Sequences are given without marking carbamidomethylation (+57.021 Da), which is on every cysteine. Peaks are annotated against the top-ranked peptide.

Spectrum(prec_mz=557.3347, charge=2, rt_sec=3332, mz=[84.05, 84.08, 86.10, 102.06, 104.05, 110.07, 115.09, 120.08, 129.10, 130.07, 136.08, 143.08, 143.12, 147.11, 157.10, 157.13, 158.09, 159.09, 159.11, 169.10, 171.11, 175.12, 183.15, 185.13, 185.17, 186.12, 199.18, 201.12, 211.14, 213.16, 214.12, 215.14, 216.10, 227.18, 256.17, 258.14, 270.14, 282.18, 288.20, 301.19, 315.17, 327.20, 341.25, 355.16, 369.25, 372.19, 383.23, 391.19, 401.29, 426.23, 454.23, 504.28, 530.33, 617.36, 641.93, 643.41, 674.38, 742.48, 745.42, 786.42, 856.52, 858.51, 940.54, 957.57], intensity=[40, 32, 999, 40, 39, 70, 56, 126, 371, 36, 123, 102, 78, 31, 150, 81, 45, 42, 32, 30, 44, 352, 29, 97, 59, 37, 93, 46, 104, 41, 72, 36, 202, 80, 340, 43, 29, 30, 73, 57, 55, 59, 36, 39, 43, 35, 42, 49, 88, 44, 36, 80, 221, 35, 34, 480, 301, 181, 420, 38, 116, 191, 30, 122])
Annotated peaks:
  86.10 imm. L/I
  115.09 a2
  143.08 b2
  143.12 int GL-CO
  157.13 int AL-CO
  158.09 y1-NH3
  171.11 int GL
  175.12 y1
  185.13 int AL
  199.18 int LL-CO
  215.14 int LT
  227.18 int LL
  256.17 b3
  341.25 a4
  369.25 b4
  391.19 y3
  504.28 y4
  617.36 y5
  674.38 y6
  745.42 y7
  858.51 y8
Best hit: AALLAGLLTDR (confidence 99%)
Modified residues: none | Chemical formula: C49H88N14O15 | Monoisotopic mass: 1112.6554 Da | Matched intensity: 50% | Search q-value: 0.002 | Protein: SAM-dependent MTase RsmB/NOP-type domain-containing protein (FRAAL5224, Q0RF90) | Residues the ladder does not order: T9-D10
Probably mixed in: GVTNVLEILR [z=2] - b2 157.10, b3 258.14, y2 288.20, b4 372.19, y3 401.29, y4 530.33, y5 643.41, y6 742.48, y7 856.52, y8 957.57

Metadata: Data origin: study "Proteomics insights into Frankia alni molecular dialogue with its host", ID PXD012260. Sampled organism(s): Frankia alni ACN14a. Conditions of this sample: strain: ACN14a. Proteolysis: trypsin. Instrument of acquisition: Q Exactive.